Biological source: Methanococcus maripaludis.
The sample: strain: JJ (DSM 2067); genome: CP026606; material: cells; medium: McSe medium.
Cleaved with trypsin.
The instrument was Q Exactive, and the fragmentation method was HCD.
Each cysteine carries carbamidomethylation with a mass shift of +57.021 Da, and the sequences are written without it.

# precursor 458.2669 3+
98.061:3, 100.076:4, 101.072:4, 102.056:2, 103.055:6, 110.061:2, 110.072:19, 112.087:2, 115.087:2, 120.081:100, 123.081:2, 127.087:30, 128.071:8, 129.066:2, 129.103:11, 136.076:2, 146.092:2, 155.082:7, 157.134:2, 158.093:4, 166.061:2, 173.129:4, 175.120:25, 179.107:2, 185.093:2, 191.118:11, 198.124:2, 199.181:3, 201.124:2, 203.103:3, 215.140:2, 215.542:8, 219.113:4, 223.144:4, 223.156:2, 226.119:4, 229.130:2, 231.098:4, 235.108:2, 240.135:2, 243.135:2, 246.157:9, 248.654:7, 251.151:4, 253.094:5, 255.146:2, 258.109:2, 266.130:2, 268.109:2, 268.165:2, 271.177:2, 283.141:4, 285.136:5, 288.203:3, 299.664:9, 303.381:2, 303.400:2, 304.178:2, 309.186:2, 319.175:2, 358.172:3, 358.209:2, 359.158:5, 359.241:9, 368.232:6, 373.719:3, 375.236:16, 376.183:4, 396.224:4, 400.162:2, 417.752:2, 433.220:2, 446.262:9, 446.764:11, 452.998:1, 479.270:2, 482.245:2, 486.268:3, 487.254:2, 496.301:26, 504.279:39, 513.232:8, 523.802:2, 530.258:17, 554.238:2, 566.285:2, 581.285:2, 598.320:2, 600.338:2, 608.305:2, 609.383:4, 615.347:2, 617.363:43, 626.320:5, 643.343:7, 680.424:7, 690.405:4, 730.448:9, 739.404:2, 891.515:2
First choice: TEQK(+43.01)IILESIR (very likely, 90%)
Modified residues: carbamylation on K4; Chemical formula: C59H105N17O20; Theoretical neutral mass: 1371.7722 Da; Precursor mass error: +4.9 ppm; Backbone bonds with an ion: 9 of 10; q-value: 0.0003; Observed mass: 1371.779 Da
Explained peaks:
101.072,immonium Q
102.056,immonium E
112.087,immonium R-NH3
158.093,y1-NH3
175.120,y1
203.103,a2
231.098,b2
271.177,y2-NH3
288.203,y2
309.186,y5++
358.209,y3-NH3
359.158,b3
375.236,y3
486.268,y4-H2O
487.254,y4-NH3
504.279,y4
513.232,b4-NH3
530.258,b4
600.338,y5-NH3
615.347,a5
617.363,y5
626.320,b5-NH3
643.343,b5
730.448,y6
739.404,b6-NH3